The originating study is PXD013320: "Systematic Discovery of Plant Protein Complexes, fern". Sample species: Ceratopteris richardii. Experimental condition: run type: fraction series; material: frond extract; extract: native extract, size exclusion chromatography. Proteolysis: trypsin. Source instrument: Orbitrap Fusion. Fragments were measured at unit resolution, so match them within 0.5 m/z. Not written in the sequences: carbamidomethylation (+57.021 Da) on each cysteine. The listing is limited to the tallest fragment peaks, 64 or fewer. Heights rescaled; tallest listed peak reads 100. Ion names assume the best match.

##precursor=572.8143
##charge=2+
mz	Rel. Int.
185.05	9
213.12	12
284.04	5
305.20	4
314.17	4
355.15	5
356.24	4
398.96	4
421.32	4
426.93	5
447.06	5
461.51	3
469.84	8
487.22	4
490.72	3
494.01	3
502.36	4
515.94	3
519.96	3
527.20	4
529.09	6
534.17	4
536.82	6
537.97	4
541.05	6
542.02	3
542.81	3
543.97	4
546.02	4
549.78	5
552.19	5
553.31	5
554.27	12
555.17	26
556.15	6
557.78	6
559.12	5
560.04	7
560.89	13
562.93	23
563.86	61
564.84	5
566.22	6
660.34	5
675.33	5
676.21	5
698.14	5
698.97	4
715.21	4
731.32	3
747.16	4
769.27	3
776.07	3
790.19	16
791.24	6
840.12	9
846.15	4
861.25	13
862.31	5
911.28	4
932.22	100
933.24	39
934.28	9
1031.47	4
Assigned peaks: 305.20 [y3 +ASK], 447.06 [y5 +AA], 675.33 [y7 +VE], 790.19 [y8 +D], 861.25 [y9 +A], 932.22 [y10 +A], 1031.47 [y11 +V], 213.12 [b2 +IV], 284.04 [b3 +A], 355.15 [b4 +A], 469.84 [b5 +D], 698.14 [b7 +VE], 769.27 [b8 +A], 840.12 [b9 +A], 911.28 [b10 +A], 559.12 [y6-NH3], 185.05 [a2], 563.86 [parent-H2O++], 791.24 [y8 iso1], 862.31 [y9 iso1], 933.24 [y10 iso1]
Hits:
1. IVAADVEAAASK - 0.99
Molecular formula: C49H85N13O18 | Calculated mass: 1143.6136 Da | Matched intensity: 57% | Cleavages seen: 9 of 11 | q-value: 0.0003 | Taxon: Ceratopteris richardii | Neutral mass: 1143.614 Da